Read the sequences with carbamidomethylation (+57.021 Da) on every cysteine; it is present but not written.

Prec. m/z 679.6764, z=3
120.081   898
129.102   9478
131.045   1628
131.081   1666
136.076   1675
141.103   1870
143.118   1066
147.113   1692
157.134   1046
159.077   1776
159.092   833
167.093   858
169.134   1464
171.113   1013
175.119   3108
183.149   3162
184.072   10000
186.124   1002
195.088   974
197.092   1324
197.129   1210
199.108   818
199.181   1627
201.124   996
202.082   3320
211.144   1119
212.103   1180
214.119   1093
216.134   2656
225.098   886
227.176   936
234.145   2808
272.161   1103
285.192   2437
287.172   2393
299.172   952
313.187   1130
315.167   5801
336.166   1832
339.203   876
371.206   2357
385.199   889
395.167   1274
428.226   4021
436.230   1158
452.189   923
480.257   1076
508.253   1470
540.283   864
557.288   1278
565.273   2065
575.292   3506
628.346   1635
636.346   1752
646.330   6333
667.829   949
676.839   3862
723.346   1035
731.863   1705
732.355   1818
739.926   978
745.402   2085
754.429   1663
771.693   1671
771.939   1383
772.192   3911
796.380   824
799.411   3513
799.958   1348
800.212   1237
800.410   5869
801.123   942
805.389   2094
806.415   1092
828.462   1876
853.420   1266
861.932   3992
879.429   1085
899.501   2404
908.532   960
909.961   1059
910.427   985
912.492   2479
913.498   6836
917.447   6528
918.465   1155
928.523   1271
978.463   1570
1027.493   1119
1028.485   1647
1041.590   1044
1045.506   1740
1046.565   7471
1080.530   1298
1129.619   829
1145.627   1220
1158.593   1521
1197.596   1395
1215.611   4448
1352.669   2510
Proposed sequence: (+43.01)-SALLEQHGLQGDVAFGHSK (near certain)
Modifications: carbamylation on the N-terminus; Molecular formula: C88H137N27O29; Backbone bonds with an ion: 16 of 18; Protein: Unconventional myosin-Ig (MYO1G, B0I1T2); Location: 672-690; Residues whose order the peaks leave open: L4-E5, G11-D12
Interpreted peaks: [(147.11, "y1"), (234.15, "y2"), (371.21, "y3"), (428.23, "y4"), (575.29, "y5"), (646.33, "y6"), (745.40, "y7"), (917.45, "y9"), (1045.51, "y10"), (1158.59, "y11"), (1215.61, "y12"), (1352.67, "y13"), (676.84, "y13++"), (861.93, "y16++"), (918.47, "y17++"), (131.05, "b1"), (202.08, "b2"), (315.17, "b3"), (557.29, "b5"), (879.43, "b8"), (731.86, "b14++"), (129.10, "y1-H2O"), (216.13, "y2-H2O"), (1027.49, "y10-H2O"), (1028.49, "y10-NH3"), (1197.60, "y12-H2O"), (667.83, "y13-H2O++"), (732.36, "y14-NH3++"), (796.38, "y15-H2O++"), (853.42, "y16-NH3++"), (909.96, "y17-NH3++"), (184.07, "b2-H2O"), (287.17, "a3"), (143.12, "internal GL-CO"), (167.09, "internal HG-CO"), (171.11, "internal GL"), (195.09, "internal HG"), (199.18, "internal LL-CO"), (225.10, "internal HS"), (227.18, "internal LL"), (299.17, "internal GLQ"), (395.17, "internal EQH"), (436.23, "internal QHGL"), (452.19, "internal EQHG"), (508.25, "internal LEQH"), (120.08, "immonium F")]

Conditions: This one is from Homo sapiens. The sample: clinical group: histologically normal; time: adult; material: natural killer cells; extract: basic reversed-phase peptide fractionation; method: basic reversed-phase fractionation, LTQ Orbitrap Elite; fraction: 07. Fragmentation type: HCD.